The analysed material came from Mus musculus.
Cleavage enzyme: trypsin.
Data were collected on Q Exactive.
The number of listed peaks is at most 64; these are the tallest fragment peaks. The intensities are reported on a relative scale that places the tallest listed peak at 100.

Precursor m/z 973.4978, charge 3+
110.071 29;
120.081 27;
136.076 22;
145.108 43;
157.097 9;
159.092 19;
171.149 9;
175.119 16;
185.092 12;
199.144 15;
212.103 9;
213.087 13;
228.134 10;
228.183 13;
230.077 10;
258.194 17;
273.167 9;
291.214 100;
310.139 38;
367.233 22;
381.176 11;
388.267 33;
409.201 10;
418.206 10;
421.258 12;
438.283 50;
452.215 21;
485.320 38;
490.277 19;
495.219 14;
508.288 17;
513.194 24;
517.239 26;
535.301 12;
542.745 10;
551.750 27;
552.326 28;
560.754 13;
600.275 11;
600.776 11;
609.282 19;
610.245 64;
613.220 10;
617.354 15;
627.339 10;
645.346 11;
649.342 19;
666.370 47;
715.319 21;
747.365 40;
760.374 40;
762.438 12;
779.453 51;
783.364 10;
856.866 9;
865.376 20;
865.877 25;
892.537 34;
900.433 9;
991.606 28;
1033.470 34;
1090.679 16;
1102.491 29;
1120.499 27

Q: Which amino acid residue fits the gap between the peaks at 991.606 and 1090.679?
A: Here the gap is 99.073, a match for valine (V) with its residue mass of 99.068.

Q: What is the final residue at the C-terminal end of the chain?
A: The residue is lysine (K).

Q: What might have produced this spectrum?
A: (itraq4)-IYSHDGTDSPPDANDVVVILNNFK(itraq4) (prob. 0.99)

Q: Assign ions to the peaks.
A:
110.071: imm H
120.081: imm F
136.076: imm Y
145.108: intact tag
157.097: internal SP-CO
171.149: internal VV-CO
185.092: internal SP
199.144: internal VV
213.087: internal PD
228.134: internal LN
230.077: internal ND
258.194: b1+
291.214: y1+
310.139: internal PPD
381.176: internal PPDA
409.201: b6++
421.258: b2+
438.283: y2+
490.277: b3-H2O+
495.219: internal PPDAN
508.288: b3+
513.194: internal PDAND
517.239: b8++
535.301: y3-NH3+
551.750: b9-H2O++
552.326: y3+
560.754: b9++
600.275: b10-H2O++
600.776: b10-H2O++ isotope
609.282: b10++
610.245: internal PPDAND
617.354: a4+
627.339: b4-H2O+
645.346: b4+
649.342: y4-NH3+
666.370: y4+
715.319: b12++
760.374: b5+
779.453: y5+
856.866: b15-NH3++
865.376: b15++
865.877: b15++ isotope
892.537: y6+
900.433: b7-H2O+
991.606: y7+
1033.470: b8+
1090.679: y8+
1102.491: b9-H2O+
1120.499: b9+